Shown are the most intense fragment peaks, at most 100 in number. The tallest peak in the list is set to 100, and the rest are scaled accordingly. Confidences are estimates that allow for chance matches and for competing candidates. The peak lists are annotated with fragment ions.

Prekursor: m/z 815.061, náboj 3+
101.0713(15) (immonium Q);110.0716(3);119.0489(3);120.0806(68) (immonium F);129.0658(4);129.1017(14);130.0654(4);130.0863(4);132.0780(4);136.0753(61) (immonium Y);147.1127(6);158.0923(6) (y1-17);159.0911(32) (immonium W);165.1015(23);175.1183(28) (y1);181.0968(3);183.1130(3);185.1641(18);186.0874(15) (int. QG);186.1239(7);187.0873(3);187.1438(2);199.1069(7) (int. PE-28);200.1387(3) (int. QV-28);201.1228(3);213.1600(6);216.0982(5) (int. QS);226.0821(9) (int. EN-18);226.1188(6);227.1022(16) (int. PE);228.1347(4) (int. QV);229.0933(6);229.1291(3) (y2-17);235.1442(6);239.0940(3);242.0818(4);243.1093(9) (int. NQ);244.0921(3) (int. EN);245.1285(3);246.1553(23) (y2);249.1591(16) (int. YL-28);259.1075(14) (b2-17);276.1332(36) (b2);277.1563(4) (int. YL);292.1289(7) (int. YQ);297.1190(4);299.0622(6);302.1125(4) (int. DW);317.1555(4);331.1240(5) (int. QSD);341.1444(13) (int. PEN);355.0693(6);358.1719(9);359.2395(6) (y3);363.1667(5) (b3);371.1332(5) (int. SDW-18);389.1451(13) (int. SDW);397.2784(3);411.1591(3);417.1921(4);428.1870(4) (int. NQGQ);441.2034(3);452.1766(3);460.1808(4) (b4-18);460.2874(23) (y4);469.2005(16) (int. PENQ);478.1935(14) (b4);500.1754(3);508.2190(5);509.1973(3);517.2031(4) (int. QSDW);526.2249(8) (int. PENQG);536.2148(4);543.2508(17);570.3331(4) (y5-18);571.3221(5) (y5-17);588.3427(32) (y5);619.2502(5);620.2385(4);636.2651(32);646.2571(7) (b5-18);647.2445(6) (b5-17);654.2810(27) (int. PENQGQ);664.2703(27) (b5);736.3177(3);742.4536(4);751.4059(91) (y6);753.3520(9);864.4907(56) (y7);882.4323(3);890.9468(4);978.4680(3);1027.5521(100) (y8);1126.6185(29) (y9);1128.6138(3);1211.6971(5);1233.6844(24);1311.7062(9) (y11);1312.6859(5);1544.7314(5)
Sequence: FQSDWPENQGQVYLYQTLAR (0.99)
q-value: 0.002 | Precursor neutral mass: 2442.161 Da

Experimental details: Proteins were digested with trypsin. The mass spectrometer was Q Exactive. Charge deconvolution was applied to those fragments whose charge was readable.